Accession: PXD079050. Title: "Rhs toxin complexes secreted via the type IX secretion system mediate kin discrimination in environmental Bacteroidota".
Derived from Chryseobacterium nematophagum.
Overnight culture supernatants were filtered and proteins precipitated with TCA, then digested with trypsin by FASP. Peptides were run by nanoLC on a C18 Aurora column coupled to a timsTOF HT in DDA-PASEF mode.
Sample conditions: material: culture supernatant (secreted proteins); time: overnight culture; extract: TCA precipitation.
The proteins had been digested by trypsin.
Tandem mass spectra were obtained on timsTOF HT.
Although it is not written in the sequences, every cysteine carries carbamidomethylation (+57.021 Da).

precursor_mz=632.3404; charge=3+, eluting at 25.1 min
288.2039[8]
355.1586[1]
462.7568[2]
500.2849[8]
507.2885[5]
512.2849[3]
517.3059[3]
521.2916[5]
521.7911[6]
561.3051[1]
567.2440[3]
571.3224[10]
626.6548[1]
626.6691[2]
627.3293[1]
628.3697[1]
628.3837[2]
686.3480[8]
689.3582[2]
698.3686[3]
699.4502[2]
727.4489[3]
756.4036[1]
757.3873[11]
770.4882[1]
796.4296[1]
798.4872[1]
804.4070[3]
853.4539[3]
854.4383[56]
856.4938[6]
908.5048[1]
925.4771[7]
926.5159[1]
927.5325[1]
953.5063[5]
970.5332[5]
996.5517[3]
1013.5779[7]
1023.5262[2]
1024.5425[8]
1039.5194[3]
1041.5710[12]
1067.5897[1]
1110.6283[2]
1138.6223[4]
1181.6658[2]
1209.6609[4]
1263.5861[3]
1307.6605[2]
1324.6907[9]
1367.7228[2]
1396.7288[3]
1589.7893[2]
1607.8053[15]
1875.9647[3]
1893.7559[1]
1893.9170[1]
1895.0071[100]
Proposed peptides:
- IRTEKVENAPADAPN[Deamidated]IR | confident, 99%
PTMs: deamidation on N15; Elemental formula: C80H135N25O28; Mass error: +4.5 ppm; Cleavages seen: 11 of 16; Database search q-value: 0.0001; From protein: DUF4377 domain-containing protein (D1632_13640, A0A3M7LC77); Measured neutral mass: 1893.999 Da
Annotated peaks:
288.2039 → y2 +IR
571.3224 → y5 +APN[Deamidated]
686.3480 → y6 +D
757.3873 → y7 +A
854.4383 → y8 +P
925.4771 → y9 +A
1039.5194 → y10 +N
500.2849 → b4
628.3837 → b5 +K
727.4489 → b6 +V
856.4938 → b7 +E
970.5332 → b8 +N
1041.5710 → b9 +A
521.2916 → b9++
1138.6223 → b10 +P
1209.6609 → b11 +A
1324.6907 → b12 +D
698.3686 → b13++ +A
1607.8053 → b15 +PN[Deamidated]
804.4070 → b15++
953.5063 → b8-NH3
1024.5425 → b9-NH3
512.2849 → b9-H2O++
561.3051 → b10-NH3++
1307.6605 → b12-NH3
689.3582 → b13-H2O++
1589.7893 → b15-H2O
699.4502 → a6
1013.5779 → a9
1110.6283 → a10
1181.6658 → a11
626.6691 → parent-NH3+++
1895.0071 → parent
567.2440 → internal PADAPN[Deamidated]
521.7911 → b9++ isotope